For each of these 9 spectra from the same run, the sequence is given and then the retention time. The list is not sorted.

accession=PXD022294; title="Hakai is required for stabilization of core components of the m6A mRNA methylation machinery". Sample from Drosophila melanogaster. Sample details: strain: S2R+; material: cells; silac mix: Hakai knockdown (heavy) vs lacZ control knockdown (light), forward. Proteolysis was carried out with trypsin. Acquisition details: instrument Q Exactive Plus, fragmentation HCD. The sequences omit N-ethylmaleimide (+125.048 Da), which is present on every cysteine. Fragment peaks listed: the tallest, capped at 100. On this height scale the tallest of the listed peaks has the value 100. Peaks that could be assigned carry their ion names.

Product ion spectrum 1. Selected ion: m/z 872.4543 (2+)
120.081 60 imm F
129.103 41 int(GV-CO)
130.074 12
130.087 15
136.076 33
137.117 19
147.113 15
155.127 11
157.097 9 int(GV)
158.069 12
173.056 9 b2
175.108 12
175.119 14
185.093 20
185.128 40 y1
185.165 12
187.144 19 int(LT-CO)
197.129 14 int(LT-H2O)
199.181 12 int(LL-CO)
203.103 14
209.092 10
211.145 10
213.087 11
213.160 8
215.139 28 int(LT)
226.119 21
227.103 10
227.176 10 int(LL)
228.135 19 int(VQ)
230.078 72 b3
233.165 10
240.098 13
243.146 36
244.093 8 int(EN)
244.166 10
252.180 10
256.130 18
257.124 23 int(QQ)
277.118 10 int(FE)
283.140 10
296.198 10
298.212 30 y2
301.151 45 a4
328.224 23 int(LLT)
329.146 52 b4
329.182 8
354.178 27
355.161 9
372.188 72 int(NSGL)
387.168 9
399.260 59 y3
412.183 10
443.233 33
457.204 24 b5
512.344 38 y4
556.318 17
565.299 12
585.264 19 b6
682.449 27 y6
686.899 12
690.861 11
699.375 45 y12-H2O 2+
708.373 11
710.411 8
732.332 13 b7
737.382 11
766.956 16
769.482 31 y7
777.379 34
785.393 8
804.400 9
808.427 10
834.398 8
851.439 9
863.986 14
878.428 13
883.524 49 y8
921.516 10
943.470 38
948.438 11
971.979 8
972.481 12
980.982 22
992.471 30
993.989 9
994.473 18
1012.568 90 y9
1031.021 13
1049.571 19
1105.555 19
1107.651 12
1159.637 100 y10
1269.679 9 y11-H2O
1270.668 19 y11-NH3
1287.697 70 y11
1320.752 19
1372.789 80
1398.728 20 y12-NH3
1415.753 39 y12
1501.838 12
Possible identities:
1) DGGVQQFENSGLLTLR[Label:13C(6)15N(4)]	0.99
Elution time: 124.2 minutes

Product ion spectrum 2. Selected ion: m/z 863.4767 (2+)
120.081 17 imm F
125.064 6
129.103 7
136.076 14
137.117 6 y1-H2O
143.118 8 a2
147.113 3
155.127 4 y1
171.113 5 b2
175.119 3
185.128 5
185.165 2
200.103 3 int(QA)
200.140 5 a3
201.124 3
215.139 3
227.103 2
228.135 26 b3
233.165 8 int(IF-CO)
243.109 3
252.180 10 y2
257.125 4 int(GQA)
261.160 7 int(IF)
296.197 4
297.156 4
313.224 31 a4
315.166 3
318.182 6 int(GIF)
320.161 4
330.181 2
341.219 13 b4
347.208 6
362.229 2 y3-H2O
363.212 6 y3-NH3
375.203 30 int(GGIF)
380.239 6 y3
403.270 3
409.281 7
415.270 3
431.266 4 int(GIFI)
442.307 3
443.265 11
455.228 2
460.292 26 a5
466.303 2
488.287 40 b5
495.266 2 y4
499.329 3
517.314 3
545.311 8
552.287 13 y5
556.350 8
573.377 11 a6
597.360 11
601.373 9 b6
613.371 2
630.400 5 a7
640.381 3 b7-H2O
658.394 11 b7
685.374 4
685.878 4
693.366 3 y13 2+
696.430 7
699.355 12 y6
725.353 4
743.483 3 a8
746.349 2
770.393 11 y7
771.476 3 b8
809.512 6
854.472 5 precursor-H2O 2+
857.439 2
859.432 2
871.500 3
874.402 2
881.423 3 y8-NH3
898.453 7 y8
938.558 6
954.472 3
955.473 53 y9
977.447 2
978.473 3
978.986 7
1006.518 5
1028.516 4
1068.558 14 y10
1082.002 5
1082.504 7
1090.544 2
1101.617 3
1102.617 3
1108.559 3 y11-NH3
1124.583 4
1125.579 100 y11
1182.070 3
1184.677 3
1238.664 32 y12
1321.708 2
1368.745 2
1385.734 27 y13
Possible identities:
1) IGGIFIGIGQAFGDQPK[Label:13C(6)15N(2)]	0.99
Elution time: 141.6 minutes

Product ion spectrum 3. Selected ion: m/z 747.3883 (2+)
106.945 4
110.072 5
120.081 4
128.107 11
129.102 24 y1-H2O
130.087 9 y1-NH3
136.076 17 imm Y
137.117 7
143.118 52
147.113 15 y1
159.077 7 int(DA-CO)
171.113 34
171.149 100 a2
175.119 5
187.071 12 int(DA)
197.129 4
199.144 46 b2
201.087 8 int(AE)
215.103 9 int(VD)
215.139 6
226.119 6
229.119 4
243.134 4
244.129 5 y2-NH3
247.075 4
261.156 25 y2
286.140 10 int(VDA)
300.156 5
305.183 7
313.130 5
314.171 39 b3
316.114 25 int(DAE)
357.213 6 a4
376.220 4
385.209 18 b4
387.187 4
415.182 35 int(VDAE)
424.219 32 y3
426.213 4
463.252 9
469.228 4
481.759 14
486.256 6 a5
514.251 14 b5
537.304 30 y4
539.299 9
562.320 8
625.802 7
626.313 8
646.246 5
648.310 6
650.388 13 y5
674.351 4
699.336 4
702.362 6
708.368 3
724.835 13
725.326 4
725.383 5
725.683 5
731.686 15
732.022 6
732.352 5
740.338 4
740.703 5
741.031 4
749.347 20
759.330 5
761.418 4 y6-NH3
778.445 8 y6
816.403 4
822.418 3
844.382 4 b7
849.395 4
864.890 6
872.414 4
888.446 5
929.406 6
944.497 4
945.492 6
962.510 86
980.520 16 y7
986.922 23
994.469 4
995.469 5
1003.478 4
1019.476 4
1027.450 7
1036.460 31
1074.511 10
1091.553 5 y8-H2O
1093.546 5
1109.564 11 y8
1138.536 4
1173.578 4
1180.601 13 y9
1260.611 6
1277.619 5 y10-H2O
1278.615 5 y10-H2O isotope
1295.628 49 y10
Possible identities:
1) VVDAEW[Oxidation]QILYNK	0.90
Elution time: 77.9 minutes

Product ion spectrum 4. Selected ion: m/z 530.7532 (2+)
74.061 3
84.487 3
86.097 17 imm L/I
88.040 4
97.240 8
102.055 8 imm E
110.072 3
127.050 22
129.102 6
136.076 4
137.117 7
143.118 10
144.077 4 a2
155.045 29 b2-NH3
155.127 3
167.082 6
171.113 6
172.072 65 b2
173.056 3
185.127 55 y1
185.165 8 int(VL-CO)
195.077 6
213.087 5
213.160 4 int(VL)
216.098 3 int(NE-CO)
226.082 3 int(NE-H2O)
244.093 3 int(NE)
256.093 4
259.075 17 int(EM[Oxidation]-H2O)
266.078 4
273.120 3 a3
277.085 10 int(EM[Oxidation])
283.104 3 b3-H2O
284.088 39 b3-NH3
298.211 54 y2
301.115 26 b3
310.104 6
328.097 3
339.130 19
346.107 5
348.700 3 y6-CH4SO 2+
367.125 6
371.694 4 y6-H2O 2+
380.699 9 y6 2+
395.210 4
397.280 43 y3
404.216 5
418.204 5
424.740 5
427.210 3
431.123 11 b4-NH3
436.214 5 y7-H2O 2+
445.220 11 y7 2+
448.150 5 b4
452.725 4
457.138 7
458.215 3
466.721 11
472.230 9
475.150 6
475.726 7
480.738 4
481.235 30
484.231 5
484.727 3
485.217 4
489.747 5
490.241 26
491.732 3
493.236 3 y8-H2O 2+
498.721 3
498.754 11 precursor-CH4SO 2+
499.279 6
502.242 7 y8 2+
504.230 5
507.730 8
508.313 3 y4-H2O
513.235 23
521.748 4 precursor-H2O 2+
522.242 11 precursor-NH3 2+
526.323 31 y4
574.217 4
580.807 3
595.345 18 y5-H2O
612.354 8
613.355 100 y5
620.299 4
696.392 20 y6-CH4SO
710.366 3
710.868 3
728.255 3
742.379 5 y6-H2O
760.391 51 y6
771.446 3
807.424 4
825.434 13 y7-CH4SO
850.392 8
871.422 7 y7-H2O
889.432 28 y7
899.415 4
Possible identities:
1) GNEM[Oxidation]SEVLR[Label:13C(6)15N(4)]	0.99
Elution time: 27.5 minutes

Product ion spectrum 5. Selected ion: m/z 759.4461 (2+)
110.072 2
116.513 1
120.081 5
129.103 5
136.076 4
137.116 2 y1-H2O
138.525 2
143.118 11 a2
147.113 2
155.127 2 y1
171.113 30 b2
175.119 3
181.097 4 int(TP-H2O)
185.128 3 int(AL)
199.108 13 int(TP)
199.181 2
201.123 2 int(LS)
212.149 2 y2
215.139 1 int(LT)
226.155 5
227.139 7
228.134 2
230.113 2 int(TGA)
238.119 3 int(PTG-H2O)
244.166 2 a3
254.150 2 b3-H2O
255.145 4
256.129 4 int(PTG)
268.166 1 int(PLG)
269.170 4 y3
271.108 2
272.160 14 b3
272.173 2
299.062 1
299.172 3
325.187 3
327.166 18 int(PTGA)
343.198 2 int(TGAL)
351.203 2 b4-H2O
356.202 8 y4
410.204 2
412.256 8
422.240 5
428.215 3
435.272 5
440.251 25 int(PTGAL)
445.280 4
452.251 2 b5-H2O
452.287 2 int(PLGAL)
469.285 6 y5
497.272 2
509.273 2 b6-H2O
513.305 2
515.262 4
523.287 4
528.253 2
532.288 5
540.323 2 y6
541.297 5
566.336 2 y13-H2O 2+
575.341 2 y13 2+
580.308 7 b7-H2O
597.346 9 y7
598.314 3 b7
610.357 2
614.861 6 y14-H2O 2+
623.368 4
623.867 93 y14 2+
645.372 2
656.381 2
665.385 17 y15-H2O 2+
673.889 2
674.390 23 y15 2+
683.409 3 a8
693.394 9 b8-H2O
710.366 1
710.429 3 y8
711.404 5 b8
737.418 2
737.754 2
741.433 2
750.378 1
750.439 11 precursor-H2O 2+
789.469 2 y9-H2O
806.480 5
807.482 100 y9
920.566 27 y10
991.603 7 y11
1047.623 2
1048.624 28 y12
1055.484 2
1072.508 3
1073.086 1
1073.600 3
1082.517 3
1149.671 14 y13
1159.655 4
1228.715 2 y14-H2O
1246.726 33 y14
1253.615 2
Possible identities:
1) GLTPTGALPLGALSGGK[Label:13C(6)15N(2)]	0.99
Elution time: 116.2 minutes

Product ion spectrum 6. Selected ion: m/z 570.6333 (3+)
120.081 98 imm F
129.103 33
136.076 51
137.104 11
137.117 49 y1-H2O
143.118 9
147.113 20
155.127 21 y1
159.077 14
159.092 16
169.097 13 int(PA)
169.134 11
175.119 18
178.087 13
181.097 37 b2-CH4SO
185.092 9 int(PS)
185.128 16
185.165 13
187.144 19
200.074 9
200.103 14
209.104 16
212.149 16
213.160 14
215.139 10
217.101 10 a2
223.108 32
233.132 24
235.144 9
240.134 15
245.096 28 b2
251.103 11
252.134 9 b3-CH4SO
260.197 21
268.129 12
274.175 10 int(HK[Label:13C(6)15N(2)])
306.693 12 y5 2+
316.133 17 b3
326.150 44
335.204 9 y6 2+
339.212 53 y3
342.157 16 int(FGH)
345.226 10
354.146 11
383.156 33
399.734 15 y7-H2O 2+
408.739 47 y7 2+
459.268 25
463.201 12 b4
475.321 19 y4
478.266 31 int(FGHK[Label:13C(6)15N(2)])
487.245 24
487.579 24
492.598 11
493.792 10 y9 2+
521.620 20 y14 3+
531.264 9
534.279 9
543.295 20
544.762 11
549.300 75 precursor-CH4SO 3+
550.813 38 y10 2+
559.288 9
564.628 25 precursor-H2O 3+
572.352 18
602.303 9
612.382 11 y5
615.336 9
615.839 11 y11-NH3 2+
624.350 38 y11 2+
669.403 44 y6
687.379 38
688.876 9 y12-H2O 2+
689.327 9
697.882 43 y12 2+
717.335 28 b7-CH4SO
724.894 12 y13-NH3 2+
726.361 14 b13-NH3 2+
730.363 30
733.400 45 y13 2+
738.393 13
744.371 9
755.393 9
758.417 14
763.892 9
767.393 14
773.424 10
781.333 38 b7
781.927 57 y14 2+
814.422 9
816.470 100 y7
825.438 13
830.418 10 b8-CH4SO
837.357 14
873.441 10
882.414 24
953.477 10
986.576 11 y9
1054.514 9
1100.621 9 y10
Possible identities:
1) M[Oxidation]PAFFNGIFGHK[Label:13C(6)15N(2)]PSK[Label:13C(6)15N(2)]	0.99
Elution time: 86.4 minutes

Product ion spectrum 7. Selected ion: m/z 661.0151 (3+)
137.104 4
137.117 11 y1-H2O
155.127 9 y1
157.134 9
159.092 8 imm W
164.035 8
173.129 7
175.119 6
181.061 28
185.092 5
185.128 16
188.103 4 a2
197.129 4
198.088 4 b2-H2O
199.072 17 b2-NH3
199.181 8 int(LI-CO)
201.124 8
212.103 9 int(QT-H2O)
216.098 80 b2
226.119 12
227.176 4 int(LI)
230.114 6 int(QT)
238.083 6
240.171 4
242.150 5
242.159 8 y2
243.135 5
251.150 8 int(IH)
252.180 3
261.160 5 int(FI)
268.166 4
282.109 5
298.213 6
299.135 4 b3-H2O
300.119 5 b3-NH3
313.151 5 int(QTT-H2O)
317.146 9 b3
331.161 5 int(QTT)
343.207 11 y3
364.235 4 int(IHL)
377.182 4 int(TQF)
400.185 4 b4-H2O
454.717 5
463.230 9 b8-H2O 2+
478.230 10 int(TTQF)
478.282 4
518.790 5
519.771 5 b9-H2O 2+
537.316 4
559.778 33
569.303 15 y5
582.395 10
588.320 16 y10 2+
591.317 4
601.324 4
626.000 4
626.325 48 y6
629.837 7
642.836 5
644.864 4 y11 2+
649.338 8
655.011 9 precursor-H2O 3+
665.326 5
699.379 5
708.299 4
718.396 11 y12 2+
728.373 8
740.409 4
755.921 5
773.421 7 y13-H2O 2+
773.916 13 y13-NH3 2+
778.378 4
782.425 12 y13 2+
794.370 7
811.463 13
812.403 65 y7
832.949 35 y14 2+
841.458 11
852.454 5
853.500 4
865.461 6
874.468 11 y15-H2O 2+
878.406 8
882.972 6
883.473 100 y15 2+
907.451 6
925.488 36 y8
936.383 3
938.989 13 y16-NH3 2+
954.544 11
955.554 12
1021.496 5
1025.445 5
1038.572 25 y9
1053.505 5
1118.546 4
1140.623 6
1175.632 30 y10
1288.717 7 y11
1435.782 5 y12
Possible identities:
1) SQTTQFIHLIWGPETSK[Label:13C(6)15N(2)]	0.99
Elution time: 122.9 minutes

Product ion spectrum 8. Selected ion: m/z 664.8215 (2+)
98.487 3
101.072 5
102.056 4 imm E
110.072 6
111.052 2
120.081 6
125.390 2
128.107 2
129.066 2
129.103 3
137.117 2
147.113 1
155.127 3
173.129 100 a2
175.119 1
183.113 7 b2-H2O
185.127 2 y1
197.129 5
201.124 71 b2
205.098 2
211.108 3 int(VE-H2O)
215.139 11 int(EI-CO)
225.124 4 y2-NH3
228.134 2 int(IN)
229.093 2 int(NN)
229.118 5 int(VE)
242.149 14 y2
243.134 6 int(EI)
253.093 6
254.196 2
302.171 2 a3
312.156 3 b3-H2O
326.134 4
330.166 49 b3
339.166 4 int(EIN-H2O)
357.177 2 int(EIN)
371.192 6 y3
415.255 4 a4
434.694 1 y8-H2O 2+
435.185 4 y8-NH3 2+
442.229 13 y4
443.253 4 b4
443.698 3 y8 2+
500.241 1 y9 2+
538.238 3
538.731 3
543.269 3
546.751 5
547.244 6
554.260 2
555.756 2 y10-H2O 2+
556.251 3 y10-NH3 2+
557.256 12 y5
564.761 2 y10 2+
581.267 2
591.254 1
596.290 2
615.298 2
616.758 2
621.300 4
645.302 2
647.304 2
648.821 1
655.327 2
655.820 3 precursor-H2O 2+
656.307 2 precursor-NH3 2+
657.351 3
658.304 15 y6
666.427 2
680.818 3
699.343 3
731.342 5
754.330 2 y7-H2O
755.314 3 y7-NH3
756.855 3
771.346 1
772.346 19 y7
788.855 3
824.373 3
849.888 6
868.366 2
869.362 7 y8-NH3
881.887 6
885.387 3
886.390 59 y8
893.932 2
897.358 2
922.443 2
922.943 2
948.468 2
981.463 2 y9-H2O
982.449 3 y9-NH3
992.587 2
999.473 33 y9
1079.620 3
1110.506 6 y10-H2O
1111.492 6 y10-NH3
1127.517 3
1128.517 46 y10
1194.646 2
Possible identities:
1) TVEINNTDAEGR[Label:13C(6)15N(4)]	0.99
Elution time: 32.7 minutes

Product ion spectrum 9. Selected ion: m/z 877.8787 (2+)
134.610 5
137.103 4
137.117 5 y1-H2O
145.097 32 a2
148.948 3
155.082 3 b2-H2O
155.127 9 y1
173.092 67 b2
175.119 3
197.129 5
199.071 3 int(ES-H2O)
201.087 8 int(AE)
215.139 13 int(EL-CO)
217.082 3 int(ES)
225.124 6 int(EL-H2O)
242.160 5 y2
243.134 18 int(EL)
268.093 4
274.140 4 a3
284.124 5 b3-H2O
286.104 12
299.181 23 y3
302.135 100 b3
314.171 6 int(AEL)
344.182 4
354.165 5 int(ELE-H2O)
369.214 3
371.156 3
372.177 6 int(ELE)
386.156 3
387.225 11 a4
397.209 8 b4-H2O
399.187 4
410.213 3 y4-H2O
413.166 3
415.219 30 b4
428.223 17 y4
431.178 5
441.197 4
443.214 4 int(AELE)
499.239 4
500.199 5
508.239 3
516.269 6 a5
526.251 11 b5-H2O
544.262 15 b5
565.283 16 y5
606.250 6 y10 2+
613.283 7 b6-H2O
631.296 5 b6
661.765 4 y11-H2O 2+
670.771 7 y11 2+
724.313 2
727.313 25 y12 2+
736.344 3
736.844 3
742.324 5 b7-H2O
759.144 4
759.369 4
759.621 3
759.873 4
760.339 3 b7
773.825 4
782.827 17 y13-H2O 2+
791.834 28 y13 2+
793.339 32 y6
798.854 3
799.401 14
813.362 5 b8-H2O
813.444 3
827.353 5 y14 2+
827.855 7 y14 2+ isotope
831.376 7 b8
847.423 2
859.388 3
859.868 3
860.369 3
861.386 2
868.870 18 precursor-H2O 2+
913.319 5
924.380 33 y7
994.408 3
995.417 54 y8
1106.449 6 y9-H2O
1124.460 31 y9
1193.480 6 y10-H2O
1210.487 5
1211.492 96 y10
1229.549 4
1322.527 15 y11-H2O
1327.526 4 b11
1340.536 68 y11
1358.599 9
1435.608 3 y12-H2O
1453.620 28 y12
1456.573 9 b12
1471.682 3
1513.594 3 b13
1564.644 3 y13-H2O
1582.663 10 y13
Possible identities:
1) TAELESEAMCHEGSK[Label:13C(6)15N(2)]	0.99
Elution time: 55.3 minutes